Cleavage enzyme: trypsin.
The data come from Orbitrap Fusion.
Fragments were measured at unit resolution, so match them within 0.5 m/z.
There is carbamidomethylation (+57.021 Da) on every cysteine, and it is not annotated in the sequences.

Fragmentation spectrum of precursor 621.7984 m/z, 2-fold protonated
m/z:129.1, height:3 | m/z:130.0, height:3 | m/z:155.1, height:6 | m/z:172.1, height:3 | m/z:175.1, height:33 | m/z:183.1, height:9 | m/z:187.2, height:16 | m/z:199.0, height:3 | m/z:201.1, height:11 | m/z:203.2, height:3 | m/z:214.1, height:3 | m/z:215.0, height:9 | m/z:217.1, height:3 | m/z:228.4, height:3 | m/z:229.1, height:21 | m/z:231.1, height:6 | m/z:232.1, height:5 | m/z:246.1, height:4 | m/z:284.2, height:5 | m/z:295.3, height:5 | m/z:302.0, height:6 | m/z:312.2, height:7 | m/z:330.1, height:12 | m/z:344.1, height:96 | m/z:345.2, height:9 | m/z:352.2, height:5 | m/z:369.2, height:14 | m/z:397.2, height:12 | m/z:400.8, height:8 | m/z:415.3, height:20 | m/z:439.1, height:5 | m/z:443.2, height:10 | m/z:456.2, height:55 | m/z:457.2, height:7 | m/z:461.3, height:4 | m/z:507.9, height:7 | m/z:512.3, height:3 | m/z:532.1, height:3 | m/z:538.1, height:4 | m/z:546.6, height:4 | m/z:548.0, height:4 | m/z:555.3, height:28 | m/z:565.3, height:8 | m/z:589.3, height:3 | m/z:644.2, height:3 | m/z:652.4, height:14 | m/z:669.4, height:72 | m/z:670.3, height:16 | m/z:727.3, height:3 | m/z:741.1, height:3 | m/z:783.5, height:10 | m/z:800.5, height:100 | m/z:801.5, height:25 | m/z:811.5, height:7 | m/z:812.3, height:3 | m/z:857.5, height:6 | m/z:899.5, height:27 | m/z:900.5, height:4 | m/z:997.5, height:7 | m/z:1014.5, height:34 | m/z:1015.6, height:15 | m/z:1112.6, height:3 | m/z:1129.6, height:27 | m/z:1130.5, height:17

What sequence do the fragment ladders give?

Neutral mass 1241.582 Da (precursor m/z 621.7984, 2+).

y ions in order from the C-terminus, measured from water plus a proton (19.018):
y1 175.1: +156.1 = R
y2 312.2: +137.1 = H
y3 369.2: +57.0 = G
y4 456.2: +87.0 = S
y5 555.3: +99.1 = V
y6 669.4: +114.1 = N
y7 800.5: +131.1 = M
y8 899.5: +99.0 = V
y9 1014.5: +115.0 = D
y10 1129.6: +115.1 = D
Taking the last y ion from MH+ leaves 113.0 = L/I

b series, read from the N-terminus, starting from a proton (1.007):
b2 229.1: +228.1 = a gap that fits D + L/I, or E + V, or M + P, or N + N (order open)
b3 344.1: +115.0 = D
b4 443.2: +99.1 = V

Spectrum assigned to IDDVMNVSGHR (calc. 1241.582 Da). The ladders do not distinguish L from I.

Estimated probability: 99%
Matched peaks: y1 at 175.1, a2 at 201.1, b2 at 229.1, y2-NH3 at 295.3, y2 at 312.2, b3 at 344.1, y3-NH3 at 352.2, y3 at 369.2, y7²⁺ at 400.8, a4 at 415.3, y4-NH3 at 439.1, b4 at 443.2, y4 at 456.2, y4+i at 457.2, y9²⁺ at 507.9, y5 at 555.3, y10²⁺ at 565.3, y6-NH3 at 652.4, y6 at 669.4, y7-NH3 at 783.5, y7 at 800.5, y7+i at 801.5, b8-NH3 at 857.5, y8 at 899.5, y8+i at 900.5, y9-NH3 at 997.5, y9 at 1014.5, y9+i at 1015.6, y10-NH3 at 1112.6, y10 at 1129.6, y10+i at 1130.5